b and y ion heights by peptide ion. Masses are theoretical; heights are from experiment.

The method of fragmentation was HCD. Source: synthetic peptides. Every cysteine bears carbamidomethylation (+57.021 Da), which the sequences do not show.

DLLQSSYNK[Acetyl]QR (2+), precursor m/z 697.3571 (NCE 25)
{175.119, 0.12} y1
{229.118, 0.79} b2
{303.178, 0.13} y2
{342.202, 0.40} b3
{470.261, 0.14} b4
{473.283, 0.11} y3
{526.760, 0.28} y8^2
{557.293, 0.10} b5
{583.302, 0.30} y9^2
{587.326, 0.33} y4
{639.844, 0.16} y10^2
{644.325, 0.03} b6
{750.389, 0.45} y5
{807.388, 0.02} b7
{837.421, 0.43} y6
{924.453, 1.00} y7
{1052.512, 0.56} y8
{1091.537, 0.03} b9
{1165.596, 0.07} y9

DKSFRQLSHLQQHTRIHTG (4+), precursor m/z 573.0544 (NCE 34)
{177.087, 0.68} y2
{195.115, 0.08} y5^3
{214.119, 0.03} y4^2
{244.129, 0.30} b2
{314.146, 0.19} y3
{317.669, 0.03} b5^2
{331.161, 0.08} b3
{381.698, 0.05} b6^2
{411.222, 0.11} y7^2
{427.230, 0.08} y4
{438.240, 0.08} b7^2
{443.237, 0.11} y11^3
{472.248, 0.08} y12^3
{475.252, 0.08} y8^2
{481.756, 0.08} b8^2
{490.260, 0.05} b12^3
{539.281, 0.16} y9^2
{550.286, 0.32} b9^2
{583.331, 0.16} y5
{595.823, 0.24} y10^2
{621.663, 0.24} b15^3
{634.331, 0.08} b5
{653.685, 0.19} y16^3
{659.357, 0.11} b16^3
{664.353, 0.24} y11^2
{670.857, 0.11} b11^2
{682.696, 1.00} y17^3
{684.379, 0.38} y6
{705.044, 0.11} b17^3
{707.869, 0.19} y12^2
{725.395, 0.08} y18^3
{734.886, 0.05} b12^2
{764.411, 0.05} y13^2
{803.416, 0.08} b13^2
{821.438, 0.22} y7
{828.440, 0.08} y14^2
{949.496, 0.14} y8
{1077.555, 0.08} y9

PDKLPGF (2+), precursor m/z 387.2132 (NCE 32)
{166.086, 0.36} y1
{213.087, 0.13} b2
{223.108, 0.13} y2
{276.163, 0.01} b5^2
{304.674, 0.02} b6^2
{320.160, 1.00} y3
{341.182, 0.18} b3
{433.245, 0.10} y4
{454.266, 0.33} b4
{561.340, 0.03} y5
{608.340, 0.01} b6
{676.366, 0.07} y6

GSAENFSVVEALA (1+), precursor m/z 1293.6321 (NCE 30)
{345.140, 0.25} b4
{403.219, 0.08} y4
{459.183, 0.41} b5
{606.252, 1.00} b6
{693.284, 0.36} b7
{792.352, 0.73} b8
{891.421, 0.33} b9
{1020.463, 0.19} b10
{1091.500, 0.27} b11

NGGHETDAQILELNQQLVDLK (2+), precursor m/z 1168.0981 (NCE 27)
{147.113, 0.14} y1
{260.197, 1.00} y2
{366.152, 0.57} b4
{375.224, 0.86} y3
{474.292, 0.57} y4
{495.195, 0.71} b5
{587.376, 0.43} y5
{596.242, 0.43} b6
{711.269, 0.71} b7
{715.435, 0.29} y6
{782.306, 0.57} b8
{843.493, 0.14} y7
{874.914, 0.29} b16^2
{910.365, 0.71} b9
{957.536, 0.57} y8
{1023.449, 0.86} b10
{1038.503, 0.29} b19^2
{1054.055, 0.29} y18^2
{1070.620, 0.57} y9
{1082.566, 0.14} y19^2
{1136.533, 0.71} b11
{1199.663, 0.57} y10
{1265.576, 0.43} b12
{1312.747, 0.71} y11
{1378.660, 0.43} b13
{1425.831, 0.43} y12
{1553.890, 0.14} y13
{1624.927, 0.29} y14
{1841.001, 0.14} y16

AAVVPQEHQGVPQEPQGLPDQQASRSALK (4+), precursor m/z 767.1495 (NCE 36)
{143.081, 0.29} b2
{147.113, 0.10} y1
{242.150, 1.00} b3
{260.197, 0.06} y2
{331.234, 0.02} y3
{341.218, 0.07} b4
{418.266, 0.03} y4
{494.780, 0.08} y9^2
{532.622, 0.02} y15^3
{574.367, 0.02} y5
{600.820, 0.29} y11^2
{657.362, 0.04} y12^2
{661.399, 0.09} y6
{685.873, 0.09} y13^2
{732.436, 0.11} y7
{735.870, 0.01} b14^2
{749.902, 0.04} y14^2
{798.429, 0.39} y15^2
{832.431, 0.02} b8
{848.426, 0.03} b16^2
{860.495, 0.11} y8
{862.950, 0.02} y16^2
{909.127, 0.03} y25^3
{960.490, 0.03} b9
{975.506, 0.20} y18^2
{988.553, 0.23} y9
{1017.511, 0.06} b10
{1053.551, 0.01} y20^2
{1103.580, 0.09} y10
{1116.580, 0.09} b11
{1117.580, 0.06} y21^2
{1200.633, 0.89} y11
{1313.717, 0.04} y12
{1370.739, 0.13} y13
{1498.797, 0.02} y14
{1595.850, 0.12} y15
{1724.893, 0.02} y16

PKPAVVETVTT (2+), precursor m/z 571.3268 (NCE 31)
{120.066, 0.42} y1
{221.113, 1.00} y2
{226.155, 0.52} b2
{361.216, 0.03} b7^2
{394.245, 0.04} b4
{411.740, 0.20} b8^2
{461.274, 0.03} b9^2
{493.313, 0.25} b5
{511.798, 0.05} b10^2
{592.382, 0.27} b6
{721.424, 0.18} b7
{822.472, 0.68} b8
{916.499, 0.05} y9
{921.540, 0.59} b9
{1022.588, 0.11} b10

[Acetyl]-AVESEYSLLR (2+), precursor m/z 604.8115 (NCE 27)
{175.119, 0.19} y1
{213.123, 0.51} b2
{288.203, 0.24} y2
{342.166, 0.37} b3
{401.287, 0.14} y3
{429.198, 0.09} b4
{434.232, 0.02} y7^2
{488.319, 0.37} y4
{498.753, 0.04} y8^2
{548.288, 0.18} y9^2
{558.241, 0.07} b5
{651.382, 0.51} y5
{721.304, 0.04} b6
{780.425, 0.29} y6
{808.336, 0.02} b7
{867.457, 1.00} y7
{996.500, 0.55} y8
{1095.568, 0.03} y9

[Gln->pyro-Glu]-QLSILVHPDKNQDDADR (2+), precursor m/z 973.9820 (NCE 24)
{175.119, 0.33} y1
{361.183, 0.33} y3
{425.239, 0.27} b4
{476.210, 0.31} y4
{538.324, 0.52} b5
{591.237, 0.04} y5
{637.392, 0.24} b6
{655.790, 0.62} y11^2
{705.324, 0.17} y12^2
{761.866, 0.17} y13^2
{774.451, 0.72} b7
{818.408, 0.03} y14^2
{833.338, 0.09} y7
{861.924, 0.05} y15^2
{961.433, 0.32} y8
{986.531, 0.22} b9
{1076.460, 0.04} y9
{1114.625, 0.05} b10
{1173.513, 1.00} y10
{1310.572, 0.47} y11
{1409.640, 0.09} y12
{1471.754, 0.16} b13
{1586.781, 0.13} b14
{1772.845, 0.13} b16

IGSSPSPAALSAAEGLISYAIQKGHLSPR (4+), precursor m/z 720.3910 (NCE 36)
{171.113, 0.30} b2
{175.119, 0.10} y1
{258.145, 0.07} b3
{272.172, 0.26} y2
{345.177, 0.09} b4
{359.204, 0.41} y3
{397.735, 0.06} y7^2
{423.907, 0.02} y11^3
{442.230, 0.09} b5
{452.918, 0.03} y12^3
{461.764, 0.07} y8^2
{472.288, 0.23} y4
{518.307, 0.15} y9^2
{529.262, 0.22} b6
{553.825, 0.28} y10^2
{609.347, 0.23} y5
{635.357, 0.30} y11^2
{666.368, 0.88} y6
{678.873, 1.00} y12^2
{697.352, 0.21} b8
{735.415, 0.64} y13^2
{768.389, 0.45} b9
{784.101, 0.03} y23^3
{791.957, 0.17} y14^2
{794.463, 0.53} y7
{820.468, 0.67} y15^2
{845.462, 0.03} y25^3
{881.473, 0.15} b10
{884.989, 0.29} y16^2
{903.484, 0.02} y27^3
{920.507, 0.27} y17^2
{922.522, 0.66} y8
{956.026, 0.17} y18^2
{968.505, 0.08} b11
{999.542, 0.30} y19^2
{1035.606, 0.40} y9
{1039.542, 0.12} b12
{1056.084, 0.10} y20^2
{1091.603, 0.07} y21^2
{1106.643, 0.37} y10
{1110.579, 0.06} b13
{1127.121, 0.04} y22^2
{1175.647, 0.05} y23^2
{1269.706, 0.22} y11
{1296.643, 0.09} b15
{1356.738, 0.48} y12
{1469.822, 0.19} y13
{1639.928, 0.04} y15

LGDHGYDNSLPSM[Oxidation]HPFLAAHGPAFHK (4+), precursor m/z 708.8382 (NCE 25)
{147.113, 0.04} y1
{397.209, 0.08} y7^2
{480.196, 0.16} b9^2
{514.221, 0.04} b14^3
{536.738, 0.04} b10^2
{587.628, 0.44} y16^3
{599.330, 0.04} y5
{625.323, 0.04} y17^3
{646.849, 0.12} y12^2
{656.352, 0.12} y6
{715.378, 0.04} y13^2
{745.341, 0.04} b21^3
{770.828, 0.04} b14^2
{832.412, 0.04} y15^2
{880.938, 1.00} y16^2
{896.080, 0.08} b25^3
{959.385, 0.24} b9
{1020.468, 0.08} b19^2
{1072.469, 0.16} b10